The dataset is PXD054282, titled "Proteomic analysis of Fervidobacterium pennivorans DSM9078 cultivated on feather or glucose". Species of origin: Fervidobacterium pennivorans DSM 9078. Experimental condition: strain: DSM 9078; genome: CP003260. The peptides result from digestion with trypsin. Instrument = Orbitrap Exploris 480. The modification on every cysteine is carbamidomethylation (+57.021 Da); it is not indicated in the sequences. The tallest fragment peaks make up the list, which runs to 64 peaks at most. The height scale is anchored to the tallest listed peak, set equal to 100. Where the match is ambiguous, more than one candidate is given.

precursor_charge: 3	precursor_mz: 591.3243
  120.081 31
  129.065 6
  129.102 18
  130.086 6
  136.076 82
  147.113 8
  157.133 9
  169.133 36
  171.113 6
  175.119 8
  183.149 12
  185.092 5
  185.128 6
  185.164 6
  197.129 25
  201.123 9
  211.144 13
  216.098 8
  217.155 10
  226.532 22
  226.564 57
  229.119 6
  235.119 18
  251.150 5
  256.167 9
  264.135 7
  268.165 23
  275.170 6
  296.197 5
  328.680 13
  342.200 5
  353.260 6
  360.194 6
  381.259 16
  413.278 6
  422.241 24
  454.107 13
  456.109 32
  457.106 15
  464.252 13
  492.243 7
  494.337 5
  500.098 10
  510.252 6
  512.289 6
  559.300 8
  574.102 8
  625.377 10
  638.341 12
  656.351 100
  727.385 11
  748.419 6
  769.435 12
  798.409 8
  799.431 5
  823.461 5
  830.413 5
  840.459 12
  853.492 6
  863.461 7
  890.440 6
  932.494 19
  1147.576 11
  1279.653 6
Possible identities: {"IPVALMSQYIPHFGAK": "99%"}
Mods: none
Precursor error: +1.1 ppm
Matched intensity: 61%
Order taken from the database: I1-P2, V3-L5, S7-Q8, G14-A15
Fragment assignments:
* 120.081 = Imm-F
* 129.065 = int GA
* 129.102 = y(1)-H2O
* 130.086 = y(1)-NH3
* 136.076 = Imm-Y
* 147.113 = y(1)
* 157.133 = int AL-CO
* 169.133 = int PV-CO
* 171.113 = int VA
* 183.149 = a(2)
* 185.128 = int AL
* 197.129 = int PV
* 201.123 = y(2)-NH3
* 211.144 = b(2)
* 216.098 = int SQ
* 235.119 = int PH
* 268.165 = int PVA
* 275.170 = y(3)
* 328.680 = y(6) 2+
* 422.241 = y(4)
* 492.243 = int SQYI
* 494.337 = b(5)
* 512.289 = int PVALM
* 559.300 = y(5)
* 625.377 = b(6)
* 656.351 = y(6)
* 769.435 = y(7)
* 840.459 = b(8)
* 932.494 = y(8)
* 1147.576 = y(10)